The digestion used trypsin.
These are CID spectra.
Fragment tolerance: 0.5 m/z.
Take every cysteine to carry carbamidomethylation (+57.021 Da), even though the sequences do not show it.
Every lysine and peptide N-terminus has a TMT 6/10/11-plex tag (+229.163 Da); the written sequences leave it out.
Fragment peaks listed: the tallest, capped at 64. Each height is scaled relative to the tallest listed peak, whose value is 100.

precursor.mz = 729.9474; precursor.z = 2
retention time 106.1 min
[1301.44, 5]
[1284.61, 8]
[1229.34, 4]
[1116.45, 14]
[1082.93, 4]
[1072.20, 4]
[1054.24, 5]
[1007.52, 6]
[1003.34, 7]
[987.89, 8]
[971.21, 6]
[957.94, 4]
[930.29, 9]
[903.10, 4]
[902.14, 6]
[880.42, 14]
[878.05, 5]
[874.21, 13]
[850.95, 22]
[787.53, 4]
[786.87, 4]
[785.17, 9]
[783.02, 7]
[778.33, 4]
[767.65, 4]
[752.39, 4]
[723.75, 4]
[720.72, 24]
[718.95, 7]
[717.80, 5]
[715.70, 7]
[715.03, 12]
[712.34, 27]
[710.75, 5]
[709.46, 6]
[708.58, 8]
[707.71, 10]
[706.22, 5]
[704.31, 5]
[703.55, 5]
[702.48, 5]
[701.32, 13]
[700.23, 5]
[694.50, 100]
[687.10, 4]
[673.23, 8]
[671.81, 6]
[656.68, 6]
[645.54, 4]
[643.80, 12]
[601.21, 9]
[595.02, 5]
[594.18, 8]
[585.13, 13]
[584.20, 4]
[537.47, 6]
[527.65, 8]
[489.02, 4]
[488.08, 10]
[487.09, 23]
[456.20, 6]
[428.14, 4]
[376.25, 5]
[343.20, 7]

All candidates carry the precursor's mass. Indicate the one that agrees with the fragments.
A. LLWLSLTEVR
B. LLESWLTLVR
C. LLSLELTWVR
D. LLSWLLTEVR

B: LLESWLTLVR.

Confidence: 0.99
Peak annotations:
  343.20 b1
  428.14 a2
  456.20 b2
  584.20 y5-NH3
  585.13 b3
  601.21 y5
  720.72 p-H2O^2
  874.21 y7
  1003.34 y8
  1116.45 y9
  1284.61 b9